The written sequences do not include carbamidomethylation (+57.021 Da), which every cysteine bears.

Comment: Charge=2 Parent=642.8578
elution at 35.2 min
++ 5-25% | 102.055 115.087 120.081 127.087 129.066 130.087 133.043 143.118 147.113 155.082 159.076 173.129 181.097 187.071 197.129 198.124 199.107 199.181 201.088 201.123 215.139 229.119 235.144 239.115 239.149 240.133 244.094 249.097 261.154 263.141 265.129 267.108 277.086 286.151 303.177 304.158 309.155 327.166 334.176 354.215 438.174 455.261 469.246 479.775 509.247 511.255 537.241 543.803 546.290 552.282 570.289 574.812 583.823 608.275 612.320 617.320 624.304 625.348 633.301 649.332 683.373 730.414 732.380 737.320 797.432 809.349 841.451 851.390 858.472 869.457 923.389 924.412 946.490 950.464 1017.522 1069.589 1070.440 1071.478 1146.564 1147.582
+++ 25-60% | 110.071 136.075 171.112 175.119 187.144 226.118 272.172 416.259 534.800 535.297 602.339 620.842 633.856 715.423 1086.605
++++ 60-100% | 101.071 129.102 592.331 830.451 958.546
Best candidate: TPQKDLWIQR (99%)
Molecular formula: C58H93N17O16
Precursor error: +1.9 ppm
Intensity explained: 51%
Backbone bonds with an ion: 9 of 9
Taxon: Nasonia vitripennis
Annotated peaks:
m/z 592.33: y9++
m/z 830.45: y6
m/z 958.55: y7
m/z 101.07: imm. Q
m/z 175.12: y1
m/z 715.42: y5
m/z 171.11: a2
m/z 633.86: parent-H2O++
m/z 602.34: y4
m/z 535.30: y8-NH3++
m/z 226.12: internal-PQ
m/z 1086.61: y8
m/z 534.80: y8-H2O++
m/z 416.26: y3
m/z 199.11: b2
m/z 303.18: y2
m/z 309.16: b3-H2O
m/z 543.80: y8++
m/z 354.22: internal-PQK
m/z 201.12: internal-DL-CO
m/z 327.17: b3
m/z 570.29: b5
m/z 455.26: b4
m/z 181.10: b2-H2O
m/z 841.45: a7
m/z 479.78: y7++
m/z 198.12: internal-PQ-CO
m/z 683.37: b6
m/z 583.82: y9-NH3++
m/z 286.15: y2-NH3
m/z 229.12: internal-DL
m/z 552.28: b5-H2O
m/z 869.46: b7

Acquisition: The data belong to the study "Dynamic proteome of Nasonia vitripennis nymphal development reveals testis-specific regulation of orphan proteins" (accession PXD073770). The sample was prepared from Nasonia vitripennis. Enzymatic digestion was performed using trypsin. Source instrument: Q Exactive HF.